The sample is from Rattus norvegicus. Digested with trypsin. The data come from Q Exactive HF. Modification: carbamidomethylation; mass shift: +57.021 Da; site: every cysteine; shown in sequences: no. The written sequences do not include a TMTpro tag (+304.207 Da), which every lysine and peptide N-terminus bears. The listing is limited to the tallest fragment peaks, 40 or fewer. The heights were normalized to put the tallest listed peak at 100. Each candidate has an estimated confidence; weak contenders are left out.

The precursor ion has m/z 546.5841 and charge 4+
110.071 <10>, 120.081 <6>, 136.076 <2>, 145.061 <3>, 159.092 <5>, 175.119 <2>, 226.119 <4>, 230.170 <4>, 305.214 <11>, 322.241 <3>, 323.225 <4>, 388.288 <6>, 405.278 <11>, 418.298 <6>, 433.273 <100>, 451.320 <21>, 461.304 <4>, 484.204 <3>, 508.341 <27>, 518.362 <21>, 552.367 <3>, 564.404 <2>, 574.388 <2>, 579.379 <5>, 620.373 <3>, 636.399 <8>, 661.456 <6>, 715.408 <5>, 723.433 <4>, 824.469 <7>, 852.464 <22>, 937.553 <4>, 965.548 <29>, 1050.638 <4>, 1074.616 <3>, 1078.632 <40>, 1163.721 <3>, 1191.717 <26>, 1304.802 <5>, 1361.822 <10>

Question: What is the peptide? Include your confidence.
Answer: QPQGHLLLIGVSGAGK, probability 99%

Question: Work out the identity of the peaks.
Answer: y1+ 451.320 | y2+ 508.341 | y3+ 579.379 | y4+ 636.399 | y5+ 723.433 | b1+ 433.273 | b4+ 715.408 | b5+ 852.464 | b6+ 965.548 | b7+ 1078.632 | b8+ 1191.717 | b9+ 1304.802 | b10+ 1361.822 | a1+ 405.278 | a5+ 824.469 | a6+ 937.553 | a7+ 1050.638 | a8+ 1163.721 | SG internal 145.061 | PQ internal 226.119 | imm. H 110.071 | intact tag 305.214

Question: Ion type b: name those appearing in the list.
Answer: b1, b4, b5, b6, b7, b8, b9 and b10.

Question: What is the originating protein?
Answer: Cytoplasmic dynein 1 heavy chain 1 (Dync1h1, P38650), residues 2926 to 2941 (not unique: other genes encoding it, 1).

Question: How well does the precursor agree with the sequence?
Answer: Using the theoretical m/z of 546.5844, one obtains an error of -0.5 ppm.